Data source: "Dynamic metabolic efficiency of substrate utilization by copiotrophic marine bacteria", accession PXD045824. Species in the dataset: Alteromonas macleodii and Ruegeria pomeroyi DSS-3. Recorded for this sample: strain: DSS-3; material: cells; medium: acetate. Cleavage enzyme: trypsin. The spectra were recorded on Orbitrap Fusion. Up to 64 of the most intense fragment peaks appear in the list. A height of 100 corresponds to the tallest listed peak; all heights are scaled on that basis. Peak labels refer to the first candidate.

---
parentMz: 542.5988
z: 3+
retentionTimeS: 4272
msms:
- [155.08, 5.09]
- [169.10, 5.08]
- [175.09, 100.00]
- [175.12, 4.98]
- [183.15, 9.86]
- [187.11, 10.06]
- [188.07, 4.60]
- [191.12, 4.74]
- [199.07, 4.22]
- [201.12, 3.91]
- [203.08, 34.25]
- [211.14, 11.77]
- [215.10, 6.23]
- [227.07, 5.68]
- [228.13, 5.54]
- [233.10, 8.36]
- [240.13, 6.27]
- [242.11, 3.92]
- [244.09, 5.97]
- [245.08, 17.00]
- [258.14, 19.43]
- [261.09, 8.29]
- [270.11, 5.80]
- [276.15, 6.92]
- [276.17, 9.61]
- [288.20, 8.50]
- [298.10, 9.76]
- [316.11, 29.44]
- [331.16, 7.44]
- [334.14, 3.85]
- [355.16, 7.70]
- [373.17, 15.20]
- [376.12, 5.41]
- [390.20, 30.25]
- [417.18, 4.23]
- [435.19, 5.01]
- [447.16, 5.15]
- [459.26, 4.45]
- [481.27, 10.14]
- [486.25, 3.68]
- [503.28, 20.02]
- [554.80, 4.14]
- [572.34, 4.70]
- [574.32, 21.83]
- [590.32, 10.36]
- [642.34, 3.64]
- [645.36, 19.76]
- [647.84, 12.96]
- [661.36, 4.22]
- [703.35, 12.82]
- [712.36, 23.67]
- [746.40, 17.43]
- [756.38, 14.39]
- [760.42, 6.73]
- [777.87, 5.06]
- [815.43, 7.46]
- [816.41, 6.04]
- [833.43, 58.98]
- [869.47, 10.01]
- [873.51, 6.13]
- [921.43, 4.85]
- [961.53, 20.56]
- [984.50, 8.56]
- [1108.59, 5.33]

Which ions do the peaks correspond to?
y2: 276.15
y3: 390.20
y4: 503.28
y5: 574.32
y6: 645.36
y7: 746.40
y8: 833.43
y9: 961.53
y9^2+: 481.27
y10: 1108.59
y10^2+: 554.80
y11^2+: 590.32
y12^2+: 647.84
y13^2+: 712.36
y14^2+: 777.87
b2: 203.08
b4: 447.16
y2-18: 258.14
y3-17: 373.17
y4-17: 486.25
y8-18: 815.43
y8-17: 816.41
y13-18^2+: 703.35
a2: 175.09
ED-18 internal: 227.07
LN internal: 228.13
ME-28 internal: 233.10
NE internal: 244.09
ED internal: 245.08
ME internal: 261.09
FK internal: 276.17
EDA-18 internal: 298.10
EDA internal: 316.11
STAA internal: 331.16
DAF internal: 334.14
MED internal: 376.12

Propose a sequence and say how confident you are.
AMEDAFKSTAALNEK (confidence 99%)

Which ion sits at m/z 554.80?
The ion y10^2+ accounts for m/z 554.80: the last 10 residues (FKSTAALNEK), charge 2+.

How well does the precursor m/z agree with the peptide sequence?
The computed m/z is 542.5995; the error is therefore -1.3 ppm.

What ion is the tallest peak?
You are looking at a2 at m/z 175.09, which corresponds to the first 2 residues (AM), charge 1+, minus CO.